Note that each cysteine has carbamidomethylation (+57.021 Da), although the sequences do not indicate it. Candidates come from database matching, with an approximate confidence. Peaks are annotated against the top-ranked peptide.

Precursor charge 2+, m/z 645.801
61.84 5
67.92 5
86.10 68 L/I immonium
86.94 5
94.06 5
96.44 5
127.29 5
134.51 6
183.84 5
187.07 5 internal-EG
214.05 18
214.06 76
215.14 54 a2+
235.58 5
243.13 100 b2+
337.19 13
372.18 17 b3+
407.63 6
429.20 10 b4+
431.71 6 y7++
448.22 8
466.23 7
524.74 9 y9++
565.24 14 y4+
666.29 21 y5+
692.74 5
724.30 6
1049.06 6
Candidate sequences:
1. IEEGPVTEM[Oxidation]NR - confident
PTMs: oxidation on M9
Theoretical neutral mass: 1289.5922 Da
Bond coverage: 5 of 10
Protein: Urease (URE1, O13465)
Neutral mass: 1289.587 Da
Order not fixed by the main ion series: I1-E2, P5-V6, E8-R11

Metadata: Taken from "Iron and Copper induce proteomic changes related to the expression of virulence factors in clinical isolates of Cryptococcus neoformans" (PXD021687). Organism of origin: Cryptococcus neoformans VNI. Conditions of this sample: strain: clinical isolate 2807 (VNI); material: cytoplasmic protein extract of yeast cells; medium: minimal medium. Proteins were subjected to digestion with trypsin. Instrument used: Q Exactive HF.